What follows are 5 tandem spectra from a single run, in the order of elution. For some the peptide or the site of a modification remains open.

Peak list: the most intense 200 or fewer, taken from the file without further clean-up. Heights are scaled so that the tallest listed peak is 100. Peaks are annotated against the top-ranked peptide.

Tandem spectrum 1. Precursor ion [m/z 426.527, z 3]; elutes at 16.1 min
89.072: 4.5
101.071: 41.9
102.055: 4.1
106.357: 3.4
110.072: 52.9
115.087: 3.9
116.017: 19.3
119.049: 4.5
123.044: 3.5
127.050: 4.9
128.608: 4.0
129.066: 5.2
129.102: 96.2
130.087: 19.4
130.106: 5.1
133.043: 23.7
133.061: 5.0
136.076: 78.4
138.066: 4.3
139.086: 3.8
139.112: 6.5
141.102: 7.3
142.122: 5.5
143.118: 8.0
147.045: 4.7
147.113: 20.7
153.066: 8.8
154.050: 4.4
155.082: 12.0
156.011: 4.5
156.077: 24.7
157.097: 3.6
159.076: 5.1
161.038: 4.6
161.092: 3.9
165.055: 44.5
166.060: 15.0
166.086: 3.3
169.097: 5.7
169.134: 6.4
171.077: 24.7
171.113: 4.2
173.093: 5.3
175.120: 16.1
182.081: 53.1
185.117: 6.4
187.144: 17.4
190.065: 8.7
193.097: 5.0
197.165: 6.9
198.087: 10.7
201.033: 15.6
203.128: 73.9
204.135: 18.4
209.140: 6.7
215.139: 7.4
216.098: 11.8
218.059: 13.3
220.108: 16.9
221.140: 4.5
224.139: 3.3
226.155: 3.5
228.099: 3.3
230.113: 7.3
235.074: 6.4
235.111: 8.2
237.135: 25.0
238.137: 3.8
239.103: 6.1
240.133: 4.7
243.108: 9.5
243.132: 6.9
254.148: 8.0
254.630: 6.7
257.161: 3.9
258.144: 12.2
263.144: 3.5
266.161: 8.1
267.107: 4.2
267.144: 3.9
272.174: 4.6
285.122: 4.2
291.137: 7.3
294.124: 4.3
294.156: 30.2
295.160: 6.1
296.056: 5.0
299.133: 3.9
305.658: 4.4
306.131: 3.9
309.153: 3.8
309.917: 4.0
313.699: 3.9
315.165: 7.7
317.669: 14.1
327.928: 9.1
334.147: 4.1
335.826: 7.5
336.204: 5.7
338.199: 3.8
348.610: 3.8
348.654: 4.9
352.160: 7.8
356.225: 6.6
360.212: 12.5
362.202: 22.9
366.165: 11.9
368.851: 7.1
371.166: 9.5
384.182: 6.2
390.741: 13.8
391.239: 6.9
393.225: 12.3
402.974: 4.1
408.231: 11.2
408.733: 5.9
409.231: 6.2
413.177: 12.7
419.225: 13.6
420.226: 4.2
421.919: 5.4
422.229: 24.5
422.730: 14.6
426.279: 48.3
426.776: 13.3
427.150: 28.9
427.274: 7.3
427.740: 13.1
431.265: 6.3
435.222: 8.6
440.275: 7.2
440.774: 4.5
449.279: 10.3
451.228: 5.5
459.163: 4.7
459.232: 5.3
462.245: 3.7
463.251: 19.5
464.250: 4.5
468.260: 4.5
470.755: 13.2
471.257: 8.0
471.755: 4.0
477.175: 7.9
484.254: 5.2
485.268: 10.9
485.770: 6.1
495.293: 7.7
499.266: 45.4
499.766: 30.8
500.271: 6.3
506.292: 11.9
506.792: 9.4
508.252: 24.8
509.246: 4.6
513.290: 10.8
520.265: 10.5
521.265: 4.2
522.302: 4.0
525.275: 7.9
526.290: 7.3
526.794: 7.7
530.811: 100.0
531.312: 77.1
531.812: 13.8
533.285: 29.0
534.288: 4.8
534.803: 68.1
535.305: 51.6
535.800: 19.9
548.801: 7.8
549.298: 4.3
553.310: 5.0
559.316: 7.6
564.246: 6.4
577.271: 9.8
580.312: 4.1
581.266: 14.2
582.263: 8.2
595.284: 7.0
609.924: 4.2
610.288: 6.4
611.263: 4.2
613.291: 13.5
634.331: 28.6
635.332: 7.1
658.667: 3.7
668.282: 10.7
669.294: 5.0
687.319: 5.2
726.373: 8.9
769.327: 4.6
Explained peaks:
mz,ion
147.113,y1 +K
362.202,y3 +SQ
463.251,y4 +T
610.288,y5 +M[+15.9949]
237.135,b2 +VH
336.204,b3 +V
508.252,b4 +D[+57.0215]
254.630,b4++
668.282,b5 +C[+57.0215]
129.102,y1-H2O
130.087,y1-NH3
257.161,y2-H2O
258.144,y2-NH3
173.093,y3-NH3++
209.140,a2
101.071,immonium Q
110.072,immonium H
133.043,immonium C(cam)
130.106,y1-H2O isotope
238.137,b2 isotope
464.250,y4 isotope
Plausible peptides: {"VHVD[+57.0215]C[+57.0215]M[+15.9949]TSQK": 0.30, "[+57.0215]-VHVDC[+57.0215]M[+15.9949]TSQK": 0.25, "VH[+57.0215]VDC[+57.0215]M[+15.9949]TSQK": 0.10}
The peaks do not settle the modification site.
Observed mass: 1276.559 Da

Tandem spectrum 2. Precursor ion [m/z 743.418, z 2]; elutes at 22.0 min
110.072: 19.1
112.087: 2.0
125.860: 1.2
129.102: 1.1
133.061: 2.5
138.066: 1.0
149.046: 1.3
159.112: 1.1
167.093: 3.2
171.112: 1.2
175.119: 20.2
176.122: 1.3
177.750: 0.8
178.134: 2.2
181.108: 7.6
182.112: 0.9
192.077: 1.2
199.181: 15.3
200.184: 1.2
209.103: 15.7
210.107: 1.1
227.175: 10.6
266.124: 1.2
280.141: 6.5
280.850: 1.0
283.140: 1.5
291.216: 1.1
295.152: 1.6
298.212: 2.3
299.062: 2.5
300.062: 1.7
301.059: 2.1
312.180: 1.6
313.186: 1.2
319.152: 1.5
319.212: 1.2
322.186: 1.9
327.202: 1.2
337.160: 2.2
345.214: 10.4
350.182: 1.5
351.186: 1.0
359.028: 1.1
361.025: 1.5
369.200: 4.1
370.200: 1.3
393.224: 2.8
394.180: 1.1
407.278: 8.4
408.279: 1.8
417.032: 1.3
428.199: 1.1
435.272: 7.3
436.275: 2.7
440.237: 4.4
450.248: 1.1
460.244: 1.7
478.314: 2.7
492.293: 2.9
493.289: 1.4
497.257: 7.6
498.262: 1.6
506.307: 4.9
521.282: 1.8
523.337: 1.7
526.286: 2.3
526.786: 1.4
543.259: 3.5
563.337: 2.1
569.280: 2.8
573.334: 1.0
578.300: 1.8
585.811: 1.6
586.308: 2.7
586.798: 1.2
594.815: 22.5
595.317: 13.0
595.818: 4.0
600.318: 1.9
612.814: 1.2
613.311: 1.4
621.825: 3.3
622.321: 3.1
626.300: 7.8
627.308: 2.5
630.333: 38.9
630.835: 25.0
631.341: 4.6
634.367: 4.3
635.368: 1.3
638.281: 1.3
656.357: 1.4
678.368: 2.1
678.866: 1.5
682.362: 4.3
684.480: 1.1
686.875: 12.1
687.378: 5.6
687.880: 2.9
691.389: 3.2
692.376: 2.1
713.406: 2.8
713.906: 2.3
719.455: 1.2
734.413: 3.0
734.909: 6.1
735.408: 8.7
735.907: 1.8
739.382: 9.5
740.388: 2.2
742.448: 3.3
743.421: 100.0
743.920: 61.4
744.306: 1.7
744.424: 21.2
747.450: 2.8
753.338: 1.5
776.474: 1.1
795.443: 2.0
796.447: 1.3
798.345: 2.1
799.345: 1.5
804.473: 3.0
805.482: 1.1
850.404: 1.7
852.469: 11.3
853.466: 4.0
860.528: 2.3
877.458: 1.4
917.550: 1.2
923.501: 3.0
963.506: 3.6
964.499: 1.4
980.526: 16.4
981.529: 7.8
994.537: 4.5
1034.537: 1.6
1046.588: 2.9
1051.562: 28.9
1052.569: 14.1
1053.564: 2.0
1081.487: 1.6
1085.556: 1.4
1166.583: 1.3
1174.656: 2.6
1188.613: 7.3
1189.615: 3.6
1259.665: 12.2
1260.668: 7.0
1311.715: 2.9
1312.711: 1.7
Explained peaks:
mz,ion
175.119,y1 +R
312.180,y2 +H
440.237,y3 +Q
626.300,y4 +E[+57.0215]
739.382,y5 +L
852.469,y6 +L
980.526,y7 +Q
1051.562,y8 +A
526.286,y8++
1188.613,y9 +H
594.815,y9++
1259.665,y10 +A
630.333,y10++
686.875,y11++ +I
227.175,b2 +II
298.212,b3 +A
435.272,b4 +H
506.307,b5 +A
634.367,b6 +Q
747.450,b7 +L
860.528,b8 +L
1174.656,b10 +E[+57.0215]Q
1311.715,b11 +H
656.357,b11++
295.152,y2-NH3
963.506,y7-NH3
1034.537,y8-NH3
585.811,y9-H2O++
621.825,y10-NH3++
678.368,y11-NH3++
199.181,a2
407.278,a4
478.314,a5
719.455,a7
734.413,precursor-H2O++
734.909,precursor-NH3++
743.421,precursor++
181.108,internal-AH-CO
209.103,internal-AH
266.124,internal-QH
280.141,internal-AHA
313.186,internal-AQL
322.186,internal-IAH
337.160,internal-HAQ
393.224,internal-IAHA
450.248,internal-HAQL
110.072,immonium H
112.087,immonium R-NH3
176.122,y1 isotope
182.112,internal-AH-CO isotope
200.184,a2 isotope
210.107,internal-AH isotope
408.279,a4 isotope
436.275,b4 isotope
526.786,y8++ isotope
595.317,y9++ isotope
595.818,y9++ 2nd isotope
622.321,y10-NH3++ isotope
627.308,y4 isotope
630.835,y10++ isotope
631.341,y10++ 2nd isotope
635.368,b6 isotope
678.866,y11-NH3++ isotope
687.378,y11++ isotope
687.880,y11++ 2nd isotope
735.408,precursor-NH3++ isotope
735.907,precursor-NH3++ 2nd isotope
740.388,y5 isotope
743.920,precursor++ isotope
744.424,precursor++ 2nd isotope
853.466,y6 isotope
981.529,y7 isotope
1052.569,y8 isotope
1053.564,y8 2nd isotope
1189.615,y9 isotope
1260.668,y10 isotope
1312.711,b11 isotope
Plausible peptides: {"IIAHAQLLE[+57.0215]QHR": 0.70}
Observed mass: 1484.821 Da

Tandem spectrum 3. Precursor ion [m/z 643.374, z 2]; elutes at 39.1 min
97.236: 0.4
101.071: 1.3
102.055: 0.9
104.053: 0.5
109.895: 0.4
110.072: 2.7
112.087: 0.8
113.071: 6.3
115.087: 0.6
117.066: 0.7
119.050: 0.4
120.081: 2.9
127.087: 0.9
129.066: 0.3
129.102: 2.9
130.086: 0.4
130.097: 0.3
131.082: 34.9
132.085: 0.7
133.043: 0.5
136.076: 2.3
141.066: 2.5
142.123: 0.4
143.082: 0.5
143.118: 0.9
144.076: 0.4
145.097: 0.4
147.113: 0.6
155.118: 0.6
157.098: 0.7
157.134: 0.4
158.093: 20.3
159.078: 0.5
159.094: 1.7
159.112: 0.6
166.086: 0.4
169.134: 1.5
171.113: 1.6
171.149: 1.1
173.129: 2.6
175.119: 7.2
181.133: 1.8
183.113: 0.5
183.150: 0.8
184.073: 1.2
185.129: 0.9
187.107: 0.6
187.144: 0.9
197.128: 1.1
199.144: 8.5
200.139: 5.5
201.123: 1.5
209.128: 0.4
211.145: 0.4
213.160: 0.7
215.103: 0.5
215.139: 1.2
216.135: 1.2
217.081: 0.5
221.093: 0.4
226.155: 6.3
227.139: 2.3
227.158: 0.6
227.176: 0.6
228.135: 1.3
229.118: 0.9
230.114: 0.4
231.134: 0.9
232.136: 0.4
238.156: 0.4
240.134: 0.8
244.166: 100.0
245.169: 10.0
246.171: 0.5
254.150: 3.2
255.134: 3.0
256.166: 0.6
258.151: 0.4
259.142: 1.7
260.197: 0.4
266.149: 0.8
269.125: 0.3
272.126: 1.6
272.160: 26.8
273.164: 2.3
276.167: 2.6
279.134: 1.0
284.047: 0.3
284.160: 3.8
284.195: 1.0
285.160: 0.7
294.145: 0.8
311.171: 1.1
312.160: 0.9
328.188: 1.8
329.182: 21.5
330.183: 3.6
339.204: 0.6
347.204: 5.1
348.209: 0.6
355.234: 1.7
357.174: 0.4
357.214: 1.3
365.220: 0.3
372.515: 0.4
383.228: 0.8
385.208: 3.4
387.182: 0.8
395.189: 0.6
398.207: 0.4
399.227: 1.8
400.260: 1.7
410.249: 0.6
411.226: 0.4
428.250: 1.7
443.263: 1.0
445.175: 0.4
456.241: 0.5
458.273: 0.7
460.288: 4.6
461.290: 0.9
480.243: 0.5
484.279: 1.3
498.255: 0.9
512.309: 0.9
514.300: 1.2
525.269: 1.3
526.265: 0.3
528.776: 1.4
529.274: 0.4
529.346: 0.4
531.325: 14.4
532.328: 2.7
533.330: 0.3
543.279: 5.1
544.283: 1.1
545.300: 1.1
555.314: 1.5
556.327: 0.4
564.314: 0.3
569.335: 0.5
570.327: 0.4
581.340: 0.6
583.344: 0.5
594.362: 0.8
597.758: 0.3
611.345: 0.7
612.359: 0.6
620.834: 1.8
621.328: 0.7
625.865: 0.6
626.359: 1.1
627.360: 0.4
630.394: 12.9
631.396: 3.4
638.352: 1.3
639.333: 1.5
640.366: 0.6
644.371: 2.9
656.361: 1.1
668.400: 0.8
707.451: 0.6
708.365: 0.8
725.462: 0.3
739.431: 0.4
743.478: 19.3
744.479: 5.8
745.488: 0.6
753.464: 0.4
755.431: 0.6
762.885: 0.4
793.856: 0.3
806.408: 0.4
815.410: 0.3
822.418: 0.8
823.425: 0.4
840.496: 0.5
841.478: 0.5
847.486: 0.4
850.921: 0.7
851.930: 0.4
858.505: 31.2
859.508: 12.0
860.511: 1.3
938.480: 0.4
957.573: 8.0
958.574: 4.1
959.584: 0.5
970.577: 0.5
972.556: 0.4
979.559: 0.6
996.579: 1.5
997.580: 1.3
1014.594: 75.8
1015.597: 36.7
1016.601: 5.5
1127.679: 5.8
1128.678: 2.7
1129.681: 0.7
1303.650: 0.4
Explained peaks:
mz,ion
175.119,y1 +R
276.167,y2 +T
347.204,y3 +A
460.288,y4 +L
531.325,y5 +A
630.394,y6 +V
743.478,y7 +L
858.505,y8 +D
957.573,y9 +V
1014.594,y10 +G
1127.679,y11 +L
159.078,b1 +[+57.0215]-T
272.160,b2 +L
329.182,b3 +G
428.250,b4 +V
543.279,b5 +D
656.361,b6 +L
755.431,b7 +V
158.093,y1-NH3
259.142,y2-NH3
443.263,y4-NH3
514.300,y5-NH3
725.462,y7-H2O
840.496,y8-H2O
841.478,y8-NH3
996.579,y10-H2O
254.150,b2-H2O
311.171,b3-H2O
525.269,b5-H2O
638.352,b6-H2O
131.082,a1
244.166,a2
129.102,internal-GV-CO
143.118,internal-LG-CO
157.098,internal-GV
157.134,internal-AL-CO
171.113,internal-LG
185.129,internal-AL
187.107,internal-VD-CO
201.123,internal-DL-CO
213.160,internal-LV
215.103,internal-VD
229.118,internal-DL
256.166,internal-ALA
272.126,internal-GVD
284.195,internal-LVA
328.188,internal-VDL
355.234,internal-VALA
357.214,internal-ALAT
385.208,internal-LGVD
399.227,internal-DLVA
112.087,immonium R-NH3
132.085,a1 isotope
159.094,y1-NH3 isotope
245.169,a2 isotope
246.171,a2 2nd isotope
273.164,b2 isotope
330.183,b3 isotope
348.209,y3 isotope
461.290,y4 isotope
532.328,y5 isotope
533.330,y5 2nd isotope
544.283,b5 isotope
631.396,y6 isotope
744.479,y7 isotope
745.488,y7 2nd isotope
859.508,y8 isotope
860.511,y8 2nd isotope
958.574,y9 isotope
959.584,y9 2nd isotope
997.580,y10-H2O isotope
1015.597,y10 isotope
1016.601,y10 2nd isotope
1128.678,y11 isotope
1129.681,y11 2nd isotope
Plausible peptides: {"[+57.0215]-TLGVDLVALATR": 0.55}
Observed mass: 1284.733 Da

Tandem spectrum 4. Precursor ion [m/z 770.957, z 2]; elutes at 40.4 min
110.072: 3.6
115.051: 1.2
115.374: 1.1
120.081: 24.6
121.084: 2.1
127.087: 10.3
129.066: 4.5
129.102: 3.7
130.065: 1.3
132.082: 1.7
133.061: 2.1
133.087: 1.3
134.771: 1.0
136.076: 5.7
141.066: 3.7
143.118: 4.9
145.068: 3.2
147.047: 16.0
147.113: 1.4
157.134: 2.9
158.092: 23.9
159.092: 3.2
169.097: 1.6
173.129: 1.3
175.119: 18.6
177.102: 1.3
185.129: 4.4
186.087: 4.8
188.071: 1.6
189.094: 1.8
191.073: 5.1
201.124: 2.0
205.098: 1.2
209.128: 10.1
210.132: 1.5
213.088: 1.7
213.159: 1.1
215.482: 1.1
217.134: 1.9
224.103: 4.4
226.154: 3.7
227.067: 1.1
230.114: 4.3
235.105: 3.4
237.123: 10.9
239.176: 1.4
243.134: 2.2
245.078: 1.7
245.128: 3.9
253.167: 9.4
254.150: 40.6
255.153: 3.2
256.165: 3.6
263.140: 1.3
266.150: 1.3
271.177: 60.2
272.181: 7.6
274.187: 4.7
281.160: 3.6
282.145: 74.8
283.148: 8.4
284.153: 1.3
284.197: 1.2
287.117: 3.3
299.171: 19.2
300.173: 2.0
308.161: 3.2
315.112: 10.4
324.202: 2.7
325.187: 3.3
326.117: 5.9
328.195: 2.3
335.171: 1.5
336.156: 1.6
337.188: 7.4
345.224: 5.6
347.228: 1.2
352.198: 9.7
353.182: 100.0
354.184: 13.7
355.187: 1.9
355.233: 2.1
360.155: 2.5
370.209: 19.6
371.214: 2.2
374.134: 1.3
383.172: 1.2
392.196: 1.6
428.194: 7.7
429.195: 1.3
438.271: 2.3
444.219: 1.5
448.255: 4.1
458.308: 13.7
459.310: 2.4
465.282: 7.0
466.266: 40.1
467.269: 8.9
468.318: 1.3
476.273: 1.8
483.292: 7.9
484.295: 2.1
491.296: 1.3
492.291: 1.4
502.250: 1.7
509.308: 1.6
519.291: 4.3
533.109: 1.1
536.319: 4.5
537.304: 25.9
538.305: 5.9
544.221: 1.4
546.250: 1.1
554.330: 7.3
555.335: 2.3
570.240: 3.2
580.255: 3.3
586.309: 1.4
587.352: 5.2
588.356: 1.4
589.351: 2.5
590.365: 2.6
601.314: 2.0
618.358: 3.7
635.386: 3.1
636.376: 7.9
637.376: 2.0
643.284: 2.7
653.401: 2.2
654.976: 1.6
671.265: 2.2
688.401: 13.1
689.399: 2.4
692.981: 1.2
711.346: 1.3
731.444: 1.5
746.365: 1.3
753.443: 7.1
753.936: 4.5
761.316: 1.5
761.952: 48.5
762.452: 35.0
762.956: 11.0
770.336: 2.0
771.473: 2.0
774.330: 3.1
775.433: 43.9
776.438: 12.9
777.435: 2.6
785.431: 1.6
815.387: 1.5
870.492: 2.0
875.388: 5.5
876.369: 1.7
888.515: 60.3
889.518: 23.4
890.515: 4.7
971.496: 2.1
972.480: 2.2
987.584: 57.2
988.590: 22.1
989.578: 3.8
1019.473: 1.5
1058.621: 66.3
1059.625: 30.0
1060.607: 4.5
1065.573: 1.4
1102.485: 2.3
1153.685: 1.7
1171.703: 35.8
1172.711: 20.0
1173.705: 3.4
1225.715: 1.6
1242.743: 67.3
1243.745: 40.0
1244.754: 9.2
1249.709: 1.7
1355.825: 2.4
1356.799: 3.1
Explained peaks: no ion series assigned
Plausible peptides: unassigned
Observed mass: 1539.899 Da

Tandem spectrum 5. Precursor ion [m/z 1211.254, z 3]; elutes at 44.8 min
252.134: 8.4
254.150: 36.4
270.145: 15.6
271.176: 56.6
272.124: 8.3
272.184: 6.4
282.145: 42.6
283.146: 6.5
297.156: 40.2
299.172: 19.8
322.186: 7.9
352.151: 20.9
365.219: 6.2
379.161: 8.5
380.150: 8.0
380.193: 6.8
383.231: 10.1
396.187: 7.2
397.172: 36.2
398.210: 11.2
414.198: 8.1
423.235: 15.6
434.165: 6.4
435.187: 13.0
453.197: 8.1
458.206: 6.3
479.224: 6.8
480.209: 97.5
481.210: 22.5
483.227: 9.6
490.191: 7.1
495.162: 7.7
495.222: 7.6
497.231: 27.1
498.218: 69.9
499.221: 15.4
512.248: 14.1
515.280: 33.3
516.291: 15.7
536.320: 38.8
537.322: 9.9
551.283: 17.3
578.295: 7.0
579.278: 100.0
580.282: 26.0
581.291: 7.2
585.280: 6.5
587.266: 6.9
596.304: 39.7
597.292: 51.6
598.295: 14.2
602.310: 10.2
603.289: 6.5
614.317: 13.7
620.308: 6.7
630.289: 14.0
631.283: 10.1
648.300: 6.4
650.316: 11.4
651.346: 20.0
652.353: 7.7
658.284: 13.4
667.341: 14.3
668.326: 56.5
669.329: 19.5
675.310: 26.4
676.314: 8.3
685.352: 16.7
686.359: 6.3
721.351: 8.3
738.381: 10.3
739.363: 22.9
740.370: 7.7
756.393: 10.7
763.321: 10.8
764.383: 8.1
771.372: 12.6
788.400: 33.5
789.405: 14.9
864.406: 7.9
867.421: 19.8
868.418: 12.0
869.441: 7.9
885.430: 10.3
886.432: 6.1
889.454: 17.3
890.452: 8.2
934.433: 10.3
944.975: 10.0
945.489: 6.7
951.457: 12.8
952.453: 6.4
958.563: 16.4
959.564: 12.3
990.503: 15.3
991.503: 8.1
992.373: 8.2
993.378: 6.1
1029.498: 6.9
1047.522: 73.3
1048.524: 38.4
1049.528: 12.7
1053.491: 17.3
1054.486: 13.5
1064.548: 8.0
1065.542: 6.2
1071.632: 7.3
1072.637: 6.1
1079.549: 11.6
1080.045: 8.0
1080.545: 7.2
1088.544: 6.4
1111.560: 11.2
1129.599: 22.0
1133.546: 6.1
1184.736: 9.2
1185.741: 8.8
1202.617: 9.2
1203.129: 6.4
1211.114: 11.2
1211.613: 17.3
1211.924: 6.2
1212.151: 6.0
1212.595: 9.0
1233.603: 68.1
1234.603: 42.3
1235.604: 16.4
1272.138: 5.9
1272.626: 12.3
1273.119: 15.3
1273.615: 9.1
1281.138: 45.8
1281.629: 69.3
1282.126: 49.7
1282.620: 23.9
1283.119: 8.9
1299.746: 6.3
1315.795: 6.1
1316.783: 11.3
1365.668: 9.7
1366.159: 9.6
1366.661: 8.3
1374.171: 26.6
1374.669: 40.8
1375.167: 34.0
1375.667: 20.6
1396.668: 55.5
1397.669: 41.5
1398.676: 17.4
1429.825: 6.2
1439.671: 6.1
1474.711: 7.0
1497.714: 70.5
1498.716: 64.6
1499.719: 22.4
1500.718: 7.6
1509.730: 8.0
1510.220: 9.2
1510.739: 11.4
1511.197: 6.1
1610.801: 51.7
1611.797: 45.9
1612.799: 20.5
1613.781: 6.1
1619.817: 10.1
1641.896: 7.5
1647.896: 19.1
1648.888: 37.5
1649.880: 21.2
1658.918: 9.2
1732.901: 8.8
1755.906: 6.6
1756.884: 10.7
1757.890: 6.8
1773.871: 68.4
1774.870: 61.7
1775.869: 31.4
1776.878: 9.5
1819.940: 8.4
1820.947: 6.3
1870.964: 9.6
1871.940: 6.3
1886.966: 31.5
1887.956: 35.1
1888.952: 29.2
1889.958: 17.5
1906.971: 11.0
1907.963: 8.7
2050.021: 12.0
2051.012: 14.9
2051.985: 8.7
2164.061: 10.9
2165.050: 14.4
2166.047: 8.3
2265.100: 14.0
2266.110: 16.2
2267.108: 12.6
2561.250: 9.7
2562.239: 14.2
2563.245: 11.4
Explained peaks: no ion series assigned
Plausible peptides: no reliable match
Observed mass: 3630.740 Da

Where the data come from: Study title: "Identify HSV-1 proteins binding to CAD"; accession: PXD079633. The sample was obtained from Homo sapiens. The study asks which herpes simplex virus 1 proteins bind the host enzyme CAD, which HSV-1 activates to drive pyrimidine synthesis and RelA deamidation. HEK293T cells expressing Flag-tagged CAD were infected with HSV-1, and CAD complexes were pulled down with anti-Flag beads (IgG beads as control) for LC-MS/MS identification of interacting proteins. Anti-Flag or IgG agarose pull-down from HSV-1-infected HEK293T expressing Flag-CAD; on-bead DTT/IAA reduction-alkylation, trypsin digestion, C18 desalting; C18 PepMap nanoLC, Q Exactive positive mode, top-14 DDA; Proteome Discoverer SEQUEST with Minora label-free quantification. Digestion: trypsin. Recorded with HCD fragmentation (instrument: Q Exactive).